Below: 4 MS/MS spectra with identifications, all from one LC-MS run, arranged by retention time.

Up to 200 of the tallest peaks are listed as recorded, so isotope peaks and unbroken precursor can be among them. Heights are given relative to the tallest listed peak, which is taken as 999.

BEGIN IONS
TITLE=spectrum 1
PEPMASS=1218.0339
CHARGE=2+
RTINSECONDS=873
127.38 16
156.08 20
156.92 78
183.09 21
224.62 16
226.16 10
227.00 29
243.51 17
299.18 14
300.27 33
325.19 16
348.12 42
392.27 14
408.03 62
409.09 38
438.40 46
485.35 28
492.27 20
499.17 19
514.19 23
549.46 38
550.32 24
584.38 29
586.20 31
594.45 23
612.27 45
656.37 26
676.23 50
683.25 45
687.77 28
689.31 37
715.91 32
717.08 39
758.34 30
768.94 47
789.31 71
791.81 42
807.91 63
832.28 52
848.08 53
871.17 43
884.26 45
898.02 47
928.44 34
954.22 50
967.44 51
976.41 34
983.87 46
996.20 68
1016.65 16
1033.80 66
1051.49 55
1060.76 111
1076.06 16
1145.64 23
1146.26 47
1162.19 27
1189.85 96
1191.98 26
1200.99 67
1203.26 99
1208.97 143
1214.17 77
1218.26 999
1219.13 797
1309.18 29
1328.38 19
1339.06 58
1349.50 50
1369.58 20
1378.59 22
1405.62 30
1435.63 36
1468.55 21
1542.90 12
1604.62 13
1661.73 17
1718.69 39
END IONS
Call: GGSGGGGSISGGGYGSGGGSGGRYGSGGGSK (confidence 0.90)
Monoisotopic mass: 2434.0494 Da
Ions assigned: precursor-H2O++ = 1208.97; y26++ = 1060.76; y30++ = 1189.85; b14 = 1051.49; b9-H2O = 612.27; y4 = 348.12; y21 = 1718.69; b10 = 717.08; y7 = 549.46; a10 = 689.31; b20-H2O = 1435.63; y6 = 492.27; b8-H2O = 499.17; y20 = 1661.73; y19 = 1604.62

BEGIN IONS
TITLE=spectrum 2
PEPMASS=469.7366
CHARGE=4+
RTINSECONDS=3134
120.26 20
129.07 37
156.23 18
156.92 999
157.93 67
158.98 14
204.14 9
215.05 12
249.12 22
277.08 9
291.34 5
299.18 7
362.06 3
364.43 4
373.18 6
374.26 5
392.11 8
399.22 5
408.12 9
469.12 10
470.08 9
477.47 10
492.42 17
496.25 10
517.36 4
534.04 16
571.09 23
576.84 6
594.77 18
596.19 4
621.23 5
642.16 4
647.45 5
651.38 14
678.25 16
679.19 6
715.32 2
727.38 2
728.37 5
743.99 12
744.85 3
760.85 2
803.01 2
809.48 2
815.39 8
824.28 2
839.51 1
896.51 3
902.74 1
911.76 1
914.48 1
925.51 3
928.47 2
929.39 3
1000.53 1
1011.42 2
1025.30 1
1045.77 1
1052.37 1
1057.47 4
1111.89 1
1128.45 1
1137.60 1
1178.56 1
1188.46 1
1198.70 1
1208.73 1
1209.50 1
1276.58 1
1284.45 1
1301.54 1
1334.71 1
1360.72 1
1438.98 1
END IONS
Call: FELGKLMELHGEGGSSGK (confidence 0.90)
Monoisotopic mass: 1874.9196 Da
Ions assigned: y1-H2O = 129.07; a2 = 249.12

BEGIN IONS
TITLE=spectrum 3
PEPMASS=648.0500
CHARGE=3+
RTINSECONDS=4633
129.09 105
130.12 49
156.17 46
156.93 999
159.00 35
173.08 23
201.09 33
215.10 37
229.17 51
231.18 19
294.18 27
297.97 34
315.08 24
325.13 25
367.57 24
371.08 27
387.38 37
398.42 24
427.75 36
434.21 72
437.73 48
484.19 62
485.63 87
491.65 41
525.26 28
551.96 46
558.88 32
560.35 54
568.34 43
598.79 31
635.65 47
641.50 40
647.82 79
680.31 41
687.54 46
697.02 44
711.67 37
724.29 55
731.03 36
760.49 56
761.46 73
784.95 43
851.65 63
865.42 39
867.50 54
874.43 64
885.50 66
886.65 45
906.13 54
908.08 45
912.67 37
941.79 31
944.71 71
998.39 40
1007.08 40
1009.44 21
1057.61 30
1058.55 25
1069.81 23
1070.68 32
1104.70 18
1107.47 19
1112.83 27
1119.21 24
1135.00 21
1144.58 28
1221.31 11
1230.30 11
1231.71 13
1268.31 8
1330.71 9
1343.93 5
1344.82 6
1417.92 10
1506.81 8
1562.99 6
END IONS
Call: KLGALLDSSIAIAEVWKK (confidence 0.90)
Monoisotopic mass: 1941.1299 Da
Ions assigned: y1-H2O = 129.09; y8 = 944.71; b9 = 885.50; y6 = 760.49; b9-H2O = 867.50; y4 = 560.35; b9 isotope = 886.65; imm. W = 159.00; y9 = 1057.61; y10 = 1144.58; y9 isotope = 1058.55; b11 = 1069.81; y11 = 1231.71

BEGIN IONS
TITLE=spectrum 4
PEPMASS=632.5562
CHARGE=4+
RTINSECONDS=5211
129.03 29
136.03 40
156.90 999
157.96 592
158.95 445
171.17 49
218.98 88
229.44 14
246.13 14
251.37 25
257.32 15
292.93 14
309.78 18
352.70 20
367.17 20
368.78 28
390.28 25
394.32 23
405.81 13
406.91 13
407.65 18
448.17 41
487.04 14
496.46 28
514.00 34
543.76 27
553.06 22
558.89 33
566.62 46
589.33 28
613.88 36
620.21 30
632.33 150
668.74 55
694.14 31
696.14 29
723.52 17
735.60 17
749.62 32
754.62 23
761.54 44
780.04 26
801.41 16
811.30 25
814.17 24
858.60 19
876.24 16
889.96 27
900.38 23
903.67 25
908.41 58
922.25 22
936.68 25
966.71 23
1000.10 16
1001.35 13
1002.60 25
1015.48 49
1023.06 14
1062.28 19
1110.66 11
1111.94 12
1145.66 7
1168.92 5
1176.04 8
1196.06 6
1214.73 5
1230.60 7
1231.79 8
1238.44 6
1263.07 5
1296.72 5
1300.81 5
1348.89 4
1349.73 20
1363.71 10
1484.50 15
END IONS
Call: DMGGYSTTTDFIKSVIGHLHPHGG (confidence 0.90)
Monoisotopic mass: 2526.1962 Da
Ions assigned: a2 = 218.98; y17++ = 908.41; imm. Y = 136.03; y19++ = 1002.60; y8 = 811.30; y4 = 367.17

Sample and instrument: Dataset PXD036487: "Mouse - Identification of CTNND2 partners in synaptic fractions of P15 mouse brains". Material from Mus musculus was analysed. The study seeks binding partners of the synaptic protein CTNND2 (delta-catenin) in developing synapses. Synaptic membrane fractions from postnatal day 15 mouse brains were immunoprecipitated with an anti-CTNND2 antibody or control rabbit IgG, and the bound proteins were identified by LC-MS/MS. Brain subcellular fractionation gave CHAPS-solubilised synaptic membranes; co-IP used anti-CTNND2 or IgG cross-linked to protein G magnetic beads; on-bead trypsin/LysC digestion; C18 StageTip desalting; LC-MS/MS on an Orbitrap Fusion. Experimental condition: strain: Swiss; material: brain synaptic membrane fraction; time: postnatal day 15. The digest was prepared with trypsin. Recorded with HCD fragmentation (instrument: Orbitrap Fusion). Fragment tolerance: 0.5 m/z.